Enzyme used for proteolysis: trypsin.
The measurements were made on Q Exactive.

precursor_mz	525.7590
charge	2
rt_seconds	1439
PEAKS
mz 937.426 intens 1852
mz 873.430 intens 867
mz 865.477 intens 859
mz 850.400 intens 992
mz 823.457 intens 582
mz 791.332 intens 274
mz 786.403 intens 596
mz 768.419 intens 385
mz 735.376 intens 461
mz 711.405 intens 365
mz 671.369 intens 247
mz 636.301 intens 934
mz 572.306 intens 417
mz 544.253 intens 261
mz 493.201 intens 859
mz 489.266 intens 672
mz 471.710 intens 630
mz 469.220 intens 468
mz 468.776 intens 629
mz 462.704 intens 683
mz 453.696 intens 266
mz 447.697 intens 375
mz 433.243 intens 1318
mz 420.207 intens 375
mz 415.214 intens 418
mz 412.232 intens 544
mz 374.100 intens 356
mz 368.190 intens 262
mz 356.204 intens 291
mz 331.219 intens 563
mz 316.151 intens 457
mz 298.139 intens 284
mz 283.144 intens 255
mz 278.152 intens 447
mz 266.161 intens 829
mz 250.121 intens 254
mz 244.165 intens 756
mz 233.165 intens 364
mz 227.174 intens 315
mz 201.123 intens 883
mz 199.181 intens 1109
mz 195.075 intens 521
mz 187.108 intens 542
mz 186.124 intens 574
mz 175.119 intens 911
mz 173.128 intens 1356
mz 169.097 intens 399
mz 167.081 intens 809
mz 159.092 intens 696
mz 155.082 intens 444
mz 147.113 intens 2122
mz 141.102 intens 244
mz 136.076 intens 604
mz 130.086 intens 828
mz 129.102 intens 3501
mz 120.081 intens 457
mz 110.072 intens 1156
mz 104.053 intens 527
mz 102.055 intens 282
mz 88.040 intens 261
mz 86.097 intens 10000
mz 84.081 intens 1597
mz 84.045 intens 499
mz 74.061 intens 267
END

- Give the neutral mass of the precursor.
  The calculation (m/z − 1.00728) × 2 returns 1049.503 Da.

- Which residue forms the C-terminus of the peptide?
  Lysine, K.

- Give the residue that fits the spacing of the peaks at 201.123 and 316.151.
  The match is aspartate (D): gap 115.028, residue mass 115.027.

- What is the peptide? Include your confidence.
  {"ISDVM[+15.9949]GDVAK": 0.99}

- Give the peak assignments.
  Imm-K-NH3 (84.081), Imm-L/I (86.097), Imm-D (88.040), Imm-M (104.053), y1-H2O (129.102), y1-NH3 (130.086), y1 (147.113), a2 (173.128), b2 (201.123), b3-H2O (298.139), b3 (316.151), y7++ (368.190), b4 (415.214), y9++ (469.220), y5 (489.266), b5-H2O (544.253), y6-CH4SO (572.306), y6 (636.301), y7-CH4SO (671.369), y7 (735.376), y8-CH4SO (786.403), y8 (850.400), y9-CH4SO (873.430), y9 (937.426)

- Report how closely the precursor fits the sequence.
  Theoretical m/z 525.7604; mass error -2.7 ppm.